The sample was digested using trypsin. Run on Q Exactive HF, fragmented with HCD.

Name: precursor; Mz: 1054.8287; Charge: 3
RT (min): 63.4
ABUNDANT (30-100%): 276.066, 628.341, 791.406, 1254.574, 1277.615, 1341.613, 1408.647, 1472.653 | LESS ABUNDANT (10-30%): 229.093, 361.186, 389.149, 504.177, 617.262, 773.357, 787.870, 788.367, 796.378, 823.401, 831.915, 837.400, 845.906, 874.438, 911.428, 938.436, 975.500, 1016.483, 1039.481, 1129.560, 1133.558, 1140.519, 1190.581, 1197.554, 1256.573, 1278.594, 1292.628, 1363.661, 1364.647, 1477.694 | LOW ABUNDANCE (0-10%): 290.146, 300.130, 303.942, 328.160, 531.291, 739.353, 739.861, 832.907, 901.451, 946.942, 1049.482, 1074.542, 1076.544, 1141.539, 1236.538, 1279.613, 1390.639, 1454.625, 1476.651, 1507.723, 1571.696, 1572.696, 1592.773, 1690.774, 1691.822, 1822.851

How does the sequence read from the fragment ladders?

Given a precursor m/z of 1054.8287 and a charge of 3+, the neutral mass equals 3161.464 Da.

y series, reading in from the C-terminus, initial value water plus a proton (19.018):
y2 290.146: +271.128 = a gap that could be D + R
y3 361.186: +71.040 = A
y5 531.291: +170.105 = a gap that could be A + V, or G + L/I
y6 628.341: +97.050 = P
y7 791.406: +163.065 = Y
y8 938.436: +147.030 = M(+15.99)
y9 1039.481: +101.045 = T
y10 1140.519: +101.038 = T
y11 1197.554: +57.035 = G
y12 1254.574: +57.020 = G
y13 1341.613: +87.039 = S
y14 1472.653: +131.040 = M
Mass difference, last y ion to MH+: 1689.82 = residues left unassigned

The b series goes from the N-terminus, and its starting value is a proton (1.007):
b2 276.066: +275.059 = a gap that could be C(+57.02) + D
b3 389.149: +113.083 = L/I
b4 504.177: +115.028 = D
b5 617.262: +113.085 = L/I
b6 773.357: +156.095 = R
b7 901.451: +128.094 = K
b8 1016.483: +115.032 = D
b9 1129.560: +113.077 = L/I
b10 1292.628: +163.068 = Y
b11 1363.661: +71.033 = A
b12 1477.694: +114.033 = N

Across the two ladders, b 1477.694 to the complement of y 1472.653: 213.13 = a gap that could be G + R

That gives <275.059>LDLRKDLYAN<213.13>MSGGTTM[+15.9949]YP<170.105>A<271.128>; these steps do not settle the rest. L is written for L/I.

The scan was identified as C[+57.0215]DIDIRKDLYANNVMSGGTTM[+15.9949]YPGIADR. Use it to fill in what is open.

The gap of 275.059 is C[+57.0215]D, calculated 275.058.
The gap of 213.13 is NV, calculated 213.111.
The gap of 170.105 is GI, calculated 170.106.
The gap of 271.128 is DR, calculated 271.128.
Its calculated mass is 3161.458 Da, and the precursor gives 3161.464.

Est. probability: 0.99
What each peak is: 628.34 is y6 | 1472.65 is y14 | 1341.61 is y13 | 1254.57 is y12 | 1277.62 is y13-CH4SO | 791.41 is y7 | 1408.65 is y14-CH4SO | 276.07 is b2 | 361.19 is y3 | 504.18 is b4 | 1190.58 is y12-CH4SO | 1039.48 is y9 | 1197.55 is y11 | 845.91 is b14++ | 1292.63 is b10 | 796.38 is b13++ | 837.40 is b14-NH3++ | 773.36 is b6 | 1016.48 is b8 | 788.37 is b13-NH3++ iso1 | 938.44 is y8 | 1129.56 is b9 | 1363.66 is b11 | 1133.56 is y11-CH4SO | 1477.69 is b12 | 1140.52 is y10 | 787.87 is b13-NH3++ | 874.44 is y8-CH4SO | 389.15 is b3 | 617.26 is b5 | 229.09 is NN internal | 911.43 is b15++ | 328.16 is NNV internal | 1572.70 is y15 iso1 | 1571.70 is y15 | 739.86 is b12++ iso1 | 300.13 is ANN internal | 290.15 is y2 | 1507.72 is y15-CH4SO | 739.35 is b12++ | 1454.63 is y14-H2O | 531.29 is y5 | 901.45 is b7